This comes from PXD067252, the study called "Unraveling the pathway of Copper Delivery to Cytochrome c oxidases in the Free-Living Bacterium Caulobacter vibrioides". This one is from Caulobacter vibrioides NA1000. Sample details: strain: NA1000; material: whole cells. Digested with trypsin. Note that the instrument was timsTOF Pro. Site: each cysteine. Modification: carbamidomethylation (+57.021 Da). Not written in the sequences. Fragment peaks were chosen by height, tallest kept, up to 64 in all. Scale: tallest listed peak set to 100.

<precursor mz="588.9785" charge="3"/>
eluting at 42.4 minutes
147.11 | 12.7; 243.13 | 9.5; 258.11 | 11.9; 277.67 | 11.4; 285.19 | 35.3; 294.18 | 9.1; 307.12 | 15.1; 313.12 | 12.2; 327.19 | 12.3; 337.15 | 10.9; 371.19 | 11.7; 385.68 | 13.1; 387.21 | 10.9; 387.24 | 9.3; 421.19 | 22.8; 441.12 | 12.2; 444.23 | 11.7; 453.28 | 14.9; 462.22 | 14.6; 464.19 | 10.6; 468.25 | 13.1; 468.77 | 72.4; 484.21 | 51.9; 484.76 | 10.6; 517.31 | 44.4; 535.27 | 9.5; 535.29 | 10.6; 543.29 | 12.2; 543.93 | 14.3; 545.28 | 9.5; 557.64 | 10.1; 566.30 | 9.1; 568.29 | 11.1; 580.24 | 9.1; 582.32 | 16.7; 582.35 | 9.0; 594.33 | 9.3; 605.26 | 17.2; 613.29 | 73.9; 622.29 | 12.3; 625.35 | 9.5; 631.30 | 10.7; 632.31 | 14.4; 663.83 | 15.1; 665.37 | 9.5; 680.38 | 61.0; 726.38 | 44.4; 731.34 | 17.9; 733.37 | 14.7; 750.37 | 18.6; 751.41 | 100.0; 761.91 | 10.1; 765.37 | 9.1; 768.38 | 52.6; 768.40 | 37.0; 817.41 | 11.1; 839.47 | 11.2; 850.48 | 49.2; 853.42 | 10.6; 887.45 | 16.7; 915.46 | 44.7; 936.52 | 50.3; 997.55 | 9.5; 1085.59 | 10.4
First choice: GKVPAEADFVAYWIAK - high, 90%
Modifications: none
Molecular formula: C85H125N19O22
Calculated monoisotopic mass: 1763.9247 Da
Bond coverage: 10 of 15
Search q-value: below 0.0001
Protein: site-specific DNA-methyltransferase (adenine-specific) (CCNA_00869, A0A0H3C6H9)
Species: Caulobacter vibrioides
Residues the ladder does not order: G1-V3, P4-A5, W13-A15
Matched peaks:
* 147.11 = y_1
* 285.19 = b_3
* 327.19 = b_7²⁺
* 453.28 = b_5
* 484.21 = int PAEAD
* 517.31 = y_4
* 543.29 = b_11²⁺
* 582.32 = b_6
* 680.38 = y_5
* 750.37 = b_8-H2O
* 751.41 = y_6
* 768.38 = b_8
* 850.48 = y_7
* 915.46 = b_9
* 997.55 = y_8